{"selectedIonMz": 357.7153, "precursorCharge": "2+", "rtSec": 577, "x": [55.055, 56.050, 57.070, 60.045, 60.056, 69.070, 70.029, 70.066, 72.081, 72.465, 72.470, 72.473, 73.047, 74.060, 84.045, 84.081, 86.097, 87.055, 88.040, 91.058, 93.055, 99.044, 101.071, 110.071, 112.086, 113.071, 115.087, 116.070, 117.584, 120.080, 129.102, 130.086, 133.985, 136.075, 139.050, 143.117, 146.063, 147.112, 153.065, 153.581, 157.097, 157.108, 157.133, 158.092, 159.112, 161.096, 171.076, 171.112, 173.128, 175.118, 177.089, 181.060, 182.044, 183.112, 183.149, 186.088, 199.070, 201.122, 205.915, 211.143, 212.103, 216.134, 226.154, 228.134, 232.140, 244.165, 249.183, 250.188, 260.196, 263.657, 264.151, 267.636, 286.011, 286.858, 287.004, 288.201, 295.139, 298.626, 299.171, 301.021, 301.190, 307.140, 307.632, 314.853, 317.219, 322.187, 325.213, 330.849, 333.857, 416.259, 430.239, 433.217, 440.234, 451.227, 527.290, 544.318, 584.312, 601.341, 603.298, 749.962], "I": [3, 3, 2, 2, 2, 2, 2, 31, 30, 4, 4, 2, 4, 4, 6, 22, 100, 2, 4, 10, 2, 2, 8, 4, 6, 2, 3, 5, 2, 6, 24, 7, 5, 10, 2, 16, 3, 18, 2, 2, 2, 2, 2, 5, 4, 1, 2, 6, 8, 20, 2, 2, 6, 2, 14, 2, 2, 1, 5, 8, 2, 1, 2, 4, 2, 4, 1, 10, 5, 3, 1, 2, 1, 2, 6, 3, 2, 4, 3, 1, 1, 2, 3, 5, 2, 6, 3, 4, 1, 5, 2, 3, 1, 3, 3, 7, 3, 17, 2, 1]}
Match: GLQLAGR
Assignment confidence: 65%
Other possibilities: another sequence or form (35%)
Matched peaks: 86.097 is immonium L/I; 175.118 is y1+; 143.117 is a2+; 101.071 is immonium Q; 544.318 is y5+; 171.112 is b2+; 112.086 is immonium R-NH3; 84.045 is immonium Q-NH3; 416.259 is y4+; 158.092 is y1-NH3+; 527.290 is y5-NH3+; 299.171 is b3+; 232.140 is y2+; 157.108 is y1-H2O+; 264.151 is y5-NH3++

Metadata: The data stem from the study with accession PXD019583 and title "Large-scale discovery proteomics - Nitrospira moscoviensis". The sample originates from Nitrospira moscoviensis. Experimental condition: run type: fraction series; strain: M-1; genome: NZ_CP011801.1; material: cells; medium: NOB mineral salts medium with nitrite; setting: membrane bioreactor, steady state; extract: soluble protein fraction, high pH reversed-phase fractionated; fraction: high pH fraction 2. Digestion was done with trypsin. Spectra were acquired on Q Exactive.